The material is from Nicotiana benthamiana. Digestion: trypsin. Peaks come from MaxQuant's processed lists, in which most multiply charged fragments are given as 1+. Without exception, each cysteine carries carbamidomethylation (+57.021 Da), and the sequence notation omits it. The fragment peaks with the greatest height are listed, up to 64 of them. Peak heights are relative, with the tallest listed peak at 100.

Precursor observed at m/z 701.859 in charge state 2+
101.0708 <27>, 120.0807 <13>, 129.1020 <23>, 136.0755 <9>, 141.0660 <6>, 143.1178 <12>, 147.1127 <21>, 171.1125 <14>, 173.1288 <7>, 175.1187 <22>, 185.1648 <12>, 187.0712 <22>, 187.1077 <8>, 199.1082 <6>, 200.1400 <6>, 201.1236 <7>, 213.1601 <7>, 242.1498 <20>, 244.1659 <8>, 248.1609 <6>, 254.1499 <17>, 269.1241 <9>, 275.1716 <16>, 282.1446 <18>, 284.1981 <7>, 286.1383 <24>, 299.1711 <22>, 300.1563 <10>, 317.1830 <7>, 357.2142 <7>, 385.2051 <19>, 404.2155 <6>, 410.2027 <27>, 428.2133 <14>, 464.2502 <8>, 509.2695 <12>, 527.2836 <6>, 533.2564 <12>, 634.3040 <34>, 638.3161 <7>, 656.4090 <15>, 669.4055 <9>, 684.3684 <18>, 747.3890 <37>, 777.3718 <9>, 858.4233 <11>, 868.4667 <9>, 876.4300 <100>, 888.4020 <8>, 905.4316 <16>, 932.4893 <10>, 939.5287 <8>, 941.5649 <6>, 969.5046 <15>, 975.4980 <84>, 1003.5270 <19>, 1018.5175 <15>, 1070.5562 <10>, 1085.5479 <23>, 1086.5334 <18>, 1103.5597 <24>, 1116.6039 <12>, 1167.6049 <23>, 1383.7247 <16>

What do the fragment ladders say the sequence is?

Precursor: m/z 701.859; charge: 2+; neutral mass: 1401.703 Da.

y ladder (C-terminus first), start = water + proton (19.018):
y1 147.1127: +128.0949 = K
y2 275.1716: +128.0589 = Q
y3 404.2155: +129.0439 = E
y4 533.2564: +129.0409 = E
y5 634.3040: +101.0476 = T
y6 747.3890: +113.0850 = L/I
y7 876.4300: +129.0410 = E
y8 975.4980: +99.0680 = V
y9 1103.5597: +128.0617 = Q
Difference between MH+ and the last y ion: 299.15 = maybe L/I + W; order not shown

Here is the b series, read from the N-terminus and starting from a proton (1.007):
b 187.0712: +186.0639 = maybe W, or A + D, or E + G; order not shown
b 300.1563: +113.0851 = L/I
b 428.2133: +128.0570 = Q
b 527.2836: +99.0703 = V

Reading, N- to C-terminus: (186.0639 Da)LQVELTEEQK (unresolved stretches are given as masses). L is written for L/I.

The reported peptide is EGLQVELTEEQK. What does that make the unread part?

EG accounts for the 186.0639 gap (calc. 186.064).
Calculated mass 1401.699 Da; observed 1401.703 Da.

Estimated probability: 99%
Annotation: 101.0708 is immonium Q, 129.1020 is y1-H2O, 143.1178 is internal GL-CO, 147.1127 is y1, 171.1125 is internal GL, 187.0712 is b2, 242.1498 is internal LQ, 275.1716 is y2, 282.1446 is b3-H2O, 299.1711 is internal GLQ, 300.1563 is b3, 404.2155 is y3, 410.2027 is b4-H2O, 428.2133 is b4, 509.2695 is b5-H2O, 527.2836 is b5, 533.2564 is y4, 634.3040 is y5, 638.3161 is b6-H2O, 747.3890 is y6, 858.4233 is y7-H2O, 876.4300 is y7, 975.4980 is y8, 1085.5479 is y9-H2O, 1086.5334 is y9-NH3, 1103.5597 is y9